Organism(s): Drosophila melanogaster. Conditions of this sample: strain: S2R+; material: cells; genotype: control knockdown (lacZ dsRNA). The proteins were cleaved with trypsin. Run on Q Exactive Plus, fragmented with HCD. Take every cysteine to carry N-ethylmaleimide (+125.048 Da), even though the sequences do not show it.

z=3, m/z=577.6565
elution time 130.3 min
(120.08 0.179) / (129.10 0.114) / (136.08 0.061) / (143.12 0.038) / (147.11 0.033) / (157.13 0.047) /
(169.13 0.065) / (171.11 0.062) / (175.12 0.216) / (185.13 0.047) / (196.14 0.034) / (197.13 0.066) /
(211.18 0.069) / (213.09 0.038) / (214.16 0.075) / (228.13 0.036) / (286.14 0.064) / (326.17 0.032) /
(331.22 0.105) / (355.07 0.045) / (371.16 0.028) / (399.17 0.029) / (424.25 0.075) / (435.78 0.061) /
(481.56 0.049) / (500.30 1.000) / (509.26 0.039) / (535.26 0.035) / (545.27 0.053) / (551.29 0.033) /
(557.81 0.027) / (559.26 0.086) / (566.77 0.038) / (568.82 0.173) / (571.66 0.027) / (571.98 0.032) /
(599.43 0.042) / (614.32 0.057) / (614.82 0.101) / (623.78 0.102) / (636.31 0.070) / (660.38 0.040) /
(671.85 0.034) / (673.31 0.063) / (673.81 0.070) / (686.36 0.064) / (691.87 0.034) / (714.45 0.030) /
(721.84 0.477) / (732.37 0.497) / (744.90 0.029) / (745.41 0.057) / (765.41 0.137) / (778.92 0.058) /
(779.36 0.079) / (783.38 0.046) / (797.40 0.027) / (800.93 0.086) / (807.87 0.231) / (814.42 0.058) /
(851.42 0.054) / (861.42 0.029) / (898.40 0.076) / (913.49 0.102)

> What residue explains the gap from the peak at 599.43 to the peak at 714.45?
Observed difference: 115.02. Matching residue: aspartate (D). Residue mass: 115.03.

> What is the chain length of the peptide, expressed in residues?
The peptide has 14 residues.

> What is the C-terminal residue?
Arginine (R).

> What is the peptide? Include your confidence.
  LAFERDERDLVVLR | 99%

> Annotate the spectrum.
F immonium	120.08
a2	157.13
y1	175.12
b2	185.13
y7^2+	435.78
y8^2+	500.30
b8^2+	509.26
y9^2+	557.81
b9^2+	566.77
parent-18^3+	571.66
parent-17^3+	571.98
y5	599.43
y11-17^2+	691.87
y6	714.45
b6	732.37
y12-17^2+	765.41
b13^2+	778.92
y13-17^2+	800.93
b7	861.42

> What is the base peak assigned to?
The peak at m/z 500.30 is the ion y8^2+, which here means the last 8 residues (ERDLVVLR), charge 2+.